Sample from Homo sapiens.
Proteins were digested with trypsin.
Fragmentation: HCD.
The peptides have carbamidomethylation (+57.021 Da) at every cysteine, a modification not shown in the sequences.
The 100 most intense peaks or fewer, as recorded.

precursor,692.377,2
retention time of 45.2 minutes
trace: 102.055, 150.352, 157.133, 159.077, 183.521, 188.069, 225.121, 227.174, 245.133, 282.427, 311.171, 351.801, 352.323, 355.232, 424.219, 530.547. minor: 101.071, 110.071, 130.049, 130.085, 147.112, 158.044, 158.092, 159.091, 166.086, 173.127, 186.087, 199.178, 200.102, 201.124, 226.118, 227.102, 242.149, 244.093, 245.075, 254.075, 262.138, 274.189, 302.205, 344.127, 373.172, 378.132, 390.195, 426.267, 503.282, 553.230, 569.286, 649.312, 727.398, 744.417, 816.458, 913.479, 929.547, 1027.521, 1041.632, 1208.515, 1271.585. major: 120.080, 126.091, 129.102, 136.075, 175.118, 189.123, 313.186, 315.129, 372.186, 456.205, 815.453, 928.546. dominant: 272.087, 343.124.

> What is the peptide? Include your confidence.
[Acetyl]-DNALLAQLIQDK (prob. 0.99)

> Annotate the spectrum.
147.112 y(1) +K; 262.138 y(2) +D; 390.195 y(3) +Q; 503.282 y(4) +I; 744.417 y(6) +QL; 815.453 y(7) +A; 928.546 y(8) +L; 1041.632 y(9) +L; 158.044 b(1) +[Acetyl]-D; 272.087 b(2) +N; 343.124 b(3) +A; 456.205 b(4) +L; 569.286 b(5) +L; 129.102 y(1)-H2O; 130.085 y(1)-NH3; 372.186 y(3)-H2O; 373.172 y(3)-NH3; 727.398 y(6)-NH3; 254.075 b(2)-H2O; 130.049 a(1); 244.093 a(2); 315.129 a(3); 158.092 internal NA-CO; 186.087 internal NA; 199.178 internal LL-CO; 200.102 internal AQ; 227.174 internal LL; 242.149 internal QL; 313.186 internal LAQ; 355.232 internal QLI; 426.267 internal LLAQ; 101.071 Imm-Q; 344.127 b(3) 13C; 816.458 y(7) 13C; 929.547 y(8) 13C

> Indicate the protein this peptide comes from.
Syntaxin-binding protein 1 (STXBP1, P61764), residues 197 to 208.

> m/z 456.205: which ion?
The peak at m/z 456.205 is the ion b(4), which here means the first 4 residues (DNAL), charge 1+.

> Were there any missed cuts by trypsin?
No site was missed.

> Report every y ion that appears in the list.
y1, y2, y3, y4, y6, y7, y8 and y9.